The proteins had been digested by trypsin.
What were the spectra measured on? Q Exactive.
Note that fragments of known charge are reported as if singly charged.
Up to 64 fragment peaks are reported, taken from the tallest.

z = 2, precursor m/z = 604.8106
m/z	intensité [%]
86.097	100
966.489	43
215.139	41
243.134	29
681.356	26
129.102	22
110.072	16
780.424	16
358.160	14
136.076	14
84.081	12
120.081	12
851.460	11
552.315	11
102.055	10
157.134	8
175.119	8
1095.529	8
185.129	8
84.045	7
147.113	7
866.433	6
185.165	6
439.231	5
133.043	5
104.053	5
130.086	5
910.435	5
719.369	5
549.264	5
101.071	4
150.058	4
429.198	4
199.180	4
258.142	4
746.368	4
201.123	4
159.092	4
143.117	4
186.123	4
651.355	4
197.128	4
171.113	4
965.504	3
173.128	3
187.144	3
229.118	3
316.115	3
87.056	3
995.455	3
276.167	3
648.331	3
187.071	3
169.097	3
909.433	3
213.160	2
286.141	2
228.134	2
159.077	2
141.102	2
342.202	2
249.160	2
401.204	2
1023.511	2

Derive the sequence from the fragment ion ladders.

The precursor's neutral mass is 1207.607 Da, given m/z 604.8106 and charge 2+.

The y series goes from the C-terminus, and its starting value is water plus a proton (19.018):
y1 175.119: +156.101 = R
y2 276.167: +101.048 = T
y3 439.231: +163.064 = Y
y4 552.315: +113.084 = L/I
y5 681.356: +129.041 = E
y6 780.424: +99.068 = V
y7 851.460: +71.036 = A
y8 966.489: +115.029 = D
y9 1095.529: +129.040 = E
From the last y ion up to MH+: 113.08 = L/I

Series: b; read from: N-terminus; start: a proton (1.007):
b2 243.134: +242.127 = a gap that may be E + L/I, or K + N (this step gives no order)
b3 358.160: +115.026 = D
b4 429.198: +71.038 = A

We match the spectrum to LEDAVELYTR, calculated mass 1207.608 Da. The masses do not tell L from I, so that choice is not read from the ladders.

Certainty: confident
Ions assigned:
y_1	175.119
y_2	276.167
y_3	439.231
y_4	552.315
y_5	681.356
y_6	780.424
y_7	851.460
y_8	966.489
y_9	1095.529
b_2	243.134
b_3	358.160
b_4	429.198
a_2	215.139
a_4	401.204
int. AV-CO	143.117
int. DA-CO	159.077
int. AV	171.113
int. DA	187.071
int. VE-CO	201.123
int. VE	229.118
int. DAV	286.141
int. EDA	316.115
int. VEL	342.202
Imm-E-H2O	84.045
Imm-L/I	86.097
Imm-E	102.055
Imm-Y	136.076